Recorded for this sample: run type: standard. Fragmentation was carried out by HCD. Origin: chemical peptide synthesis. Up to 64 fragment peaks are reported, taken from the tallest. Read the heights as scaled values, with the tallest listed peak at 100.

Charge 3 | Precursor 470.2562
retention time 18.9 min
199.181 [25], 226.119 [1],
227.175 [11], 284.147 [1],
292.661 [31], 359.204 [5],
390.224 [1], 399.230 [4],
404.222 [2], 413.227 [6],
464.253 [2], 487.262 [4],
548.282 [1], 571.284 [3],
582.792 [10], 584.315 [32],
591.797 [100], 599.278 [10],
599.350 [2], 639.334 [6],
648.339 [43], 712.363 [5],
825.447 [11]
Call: ILSREPEPQSPR - 0.99
Elemental formula: C60H101N19O20
Calculated monoisotopic mass: 1407.7470 Da
Observed mass: 1407.747 Da
Fragment matches: 199.181 = a2, 226.119 = internal PQ, 227.175 = b2, 284.147 = y5-NH3^2, 292.661 = y5^2, 359.204 = y3, 404.222 = b7-H2O^2, 413.227 = b7^2, 464.253 = precursor-H2O^3, 487.262 = y4, 548.282 = y9^2, 582.792 = y10-H2O^2, 584.315 = y5, 591.797 = y10^2, 599.350 = b5, 639.334 = y11-H2O^2, 648.339 = y11^2, 825.447 = b7